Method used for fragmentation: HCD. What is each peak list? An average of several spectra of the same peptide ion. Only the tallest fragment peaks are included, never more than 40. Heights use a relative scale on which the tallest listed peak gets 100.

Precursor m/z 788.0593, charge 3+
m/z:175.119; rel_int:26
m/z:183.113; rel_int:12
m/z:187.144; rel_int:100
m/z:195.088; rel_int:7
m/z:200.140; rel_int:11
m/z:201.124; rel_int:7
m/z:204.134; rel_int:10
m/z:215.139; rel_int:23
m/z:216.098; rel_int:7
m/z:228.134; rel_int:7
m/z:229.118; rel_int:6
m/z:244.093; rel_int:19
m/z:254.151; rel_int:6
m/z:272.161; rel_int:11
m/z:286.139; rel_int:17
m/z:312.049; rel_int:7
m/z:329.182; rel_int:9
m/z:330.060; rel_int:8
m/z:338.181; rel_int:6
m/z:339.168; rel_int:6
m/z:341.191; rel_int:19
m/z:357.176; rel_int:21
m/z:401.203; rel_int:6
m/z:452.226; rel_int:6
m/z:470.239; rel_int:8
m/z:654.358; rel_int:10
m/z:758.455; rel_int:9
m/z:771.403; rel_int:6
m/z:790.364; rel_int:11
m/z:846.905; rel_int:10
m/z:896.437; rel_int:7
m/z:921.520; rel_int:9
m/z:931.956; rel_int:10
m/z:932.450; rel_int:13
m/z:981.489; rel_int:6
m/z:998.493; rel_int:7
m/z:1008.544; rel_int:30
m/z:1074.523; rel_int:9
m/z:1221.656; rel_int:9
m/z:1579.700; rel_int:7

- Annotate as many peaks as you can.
  187.144 -> a2+, 195.088 -> internal HG, 201.124 -> internal EV-CO, 204.134 -> y2+, 215.139 -> b2+, 216.098 -> internal GTG, 229.118 -> internal EV, 244.093 -> internal QD, 254.151 -> b3-H2O+, 272.161 -> b3+, 286.139 -> internal GEV, 329.182 -> internal IGTG, 341.191 -> y3+, 357.176 -> internal GEVA, 401.203 -> b4+, 452.226 -> y4-H2O+, 470.239 -> y4+, 654.358 -> y6+, 790.364 -> y15++, 846.905 -> y16++, 896.437 -> y17++, 931.956 -> y18++, 932.450 -> y18++ isotope, 981.489 -> y19++, 998.493 -> y9+, 1074.523 -> y21++, 1579.700 -> y15+

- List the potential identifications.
  1) TLGEVAVIGTGNHDTQDAIEHGK 99%

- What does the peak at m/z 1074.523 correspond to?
  The signal at m/z 1074.523 corresponds to y21++, namely the last 21 residues (GEVAVIGTGNHDTQDAIEHGK), charge 2+.

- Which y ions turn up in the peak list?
  y2, y3, y4, y6, y9, y15, y16, y17, y18, y19 and y21.